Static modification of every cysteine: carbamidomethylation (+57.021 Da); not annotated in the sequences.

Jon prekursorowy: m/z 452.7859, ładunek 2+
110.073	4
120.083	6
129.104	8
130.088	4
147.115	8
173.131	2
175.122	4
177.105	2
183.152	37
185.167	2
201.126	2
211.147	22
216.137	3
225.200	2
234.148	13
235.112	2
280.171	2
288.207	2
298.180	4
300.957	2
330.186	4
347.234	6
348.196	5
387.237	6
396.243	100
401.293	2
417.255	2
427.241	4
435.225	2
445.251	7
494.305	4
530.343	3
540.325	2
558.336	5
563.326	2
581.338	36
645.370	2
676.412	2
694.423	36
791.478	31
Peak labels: 147.115 y(1) +K; 234.148 y(2) +S; 347.234 y(3) +I; 494.305 y(4) +F; 581.338 y(5) +S; 694.423 y(6) +L; 791.478 y(7) +P; 396.243 y(7)^2+; 211.147 b(2) +LP; 558.336 b(5) +LSF; 129.104 y(1)-18; 130.088 y(1)-17; 216.137 y(2)-18; 563.326 y(5)-18; 676.412 y(6)-18; 387.237 y(7)-18^2+; 540.325 b(5)-18; 183.152 a(2); 530.343 a(5); 173.131 LS-28 internal; 201.126 LS internal; 235.112 SF internal; 280.171 PLS-18 internal; 298.180 PLS internal; 330.186 LSF-18 internal; 348.196 LSF internal; 445.251 PLSF internal; 645.370 PLSFIS internal; 120.083 imm(F)
Shortlist:
1. LPLSFISK, 99%
Modifications: none
Calculated monoisotopic mass: 903.5430 Da
Precursor error: +15.8 ppm
Explained intensity: 93%
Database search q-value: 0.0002
Residues the ladder does not order: none

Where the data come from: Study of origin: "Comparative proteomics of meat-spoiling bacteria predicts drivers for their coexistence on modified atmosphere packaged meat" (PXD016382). Sample details: material: bacterial cells; medium: meat simulation medium; time: exponential growth phase. Cleaved with trypsin. The instrument was Q Exactive HF-X, and the fragmentation method was HCD.